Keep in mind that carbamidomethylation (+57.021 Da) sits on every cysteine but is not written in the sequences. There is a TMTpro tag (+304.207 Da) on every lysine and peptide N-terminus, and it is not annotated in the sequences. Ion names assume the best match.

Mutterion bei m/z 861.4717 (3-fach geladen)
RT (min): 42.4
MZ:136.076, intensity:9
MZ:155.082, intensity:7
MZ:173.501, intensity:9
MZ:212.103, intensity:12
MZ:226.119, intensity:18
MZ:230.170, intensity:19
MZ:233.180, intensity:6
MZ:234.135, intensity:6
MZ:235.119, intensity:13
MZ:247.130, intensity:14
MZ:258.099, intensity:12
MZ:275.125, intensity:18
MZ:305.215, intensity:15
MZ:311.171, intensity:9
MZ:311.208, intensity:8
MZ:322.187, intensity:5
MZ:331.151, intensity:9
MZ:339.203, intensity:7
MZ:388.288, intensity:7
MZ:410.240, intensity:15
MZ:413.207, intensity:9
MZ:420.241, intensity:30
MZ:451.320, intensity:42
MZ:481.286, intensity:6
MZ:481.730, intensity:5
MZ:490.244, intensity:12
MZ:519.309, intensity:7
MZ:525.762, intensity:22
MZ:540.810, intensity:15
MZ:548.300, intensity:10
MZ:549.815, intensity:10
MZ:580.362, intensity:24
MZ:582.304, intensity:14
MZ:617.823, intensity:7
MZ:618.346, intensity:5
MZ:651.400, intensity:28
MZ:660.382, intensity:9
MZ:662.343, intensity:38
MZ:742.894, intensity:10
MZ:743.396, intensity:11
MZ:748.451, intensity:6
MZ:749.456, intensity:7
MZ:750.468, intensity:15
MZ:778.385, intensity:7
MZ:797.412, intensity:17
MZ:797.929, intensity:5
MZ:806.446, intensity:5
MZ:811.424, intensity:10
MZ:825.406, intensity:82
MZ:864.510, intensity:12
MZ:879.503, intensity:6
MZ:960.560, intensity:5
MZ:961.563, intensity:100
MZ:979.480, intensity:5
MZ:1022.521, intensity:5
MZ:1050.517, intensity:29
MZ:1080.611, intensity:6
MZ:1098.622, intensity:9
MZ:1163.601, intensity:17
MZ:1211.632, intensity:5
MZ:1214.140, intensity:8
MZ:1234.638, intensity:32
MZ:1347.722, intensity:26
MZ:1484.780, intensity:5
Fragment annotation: 451.32 = y(1) +K, 580.36 = y(2) +E, 651.40 = y(3) +A, 750.47 = y(4) +V, 864.51 = y(5) +N, 961.56 = y(6) +P, 481.29 = y(6)^2+, 1098.62 = y(7) +H, 549.82 = y(7)^2+, 618.35 = y(8)^2+ +H, 879.50 = y(14)^2+, 420.24 = b(1) +D, 548.30 = b(2) +Q, 662.34 = b(3) +N, 825.41 = b(4) +Y, 979.48 = b(6) +PG, 1050.52 = b(7) +A, 1163.60 = b(8) +I, 1234.64 = b(9) +A, 1347.72 = b(10) +I, 1484.78 = b(11) +H, 742.89 = b(11)^2+, 811.42 = b(12)^2+ +H, 1080.61 = y(7)-H2O, 540.81 = y(7)-H2O^2+, 797.41 = a(4), 1022.52 = a(7), 155.08 = int(PG), 212.10 = int(PN), 226.12 = int(PGA), 235.12 = int(HP), 247.13 = int(HH-CO), 275.13 = int(HH), 311.17 = int(PNV), 322.19 = int(AIH), 339.20 = int(PGAI), 410.24 = int(PGAIA), 136.08 = Y immonium, 305.22 = intact tag, 743.40 = b(11)^2+ isotope
Potential peptides: {"DQNYPGAIAIHHPNVAEK": "99%"}
Modifications: only the fixed ones | Chemical formula: C103[13C]14H182N28[15N]4O33 | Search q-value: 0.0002 | Source protein: Protease 1 (P15636) | Protein's organism: Achromobacter lyticus | Precursor neutral mass: 2581.393 Da | Residues whose order the peaks leave open: P5-G6

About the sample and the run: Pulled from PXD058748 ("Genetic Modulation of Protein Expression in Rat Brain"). Taxon: Rattus norvegicus. Conditions of this sample: material: whole brain. Protease used: trypsin. Run on Orbitrap Fusion, fragmented with HCD.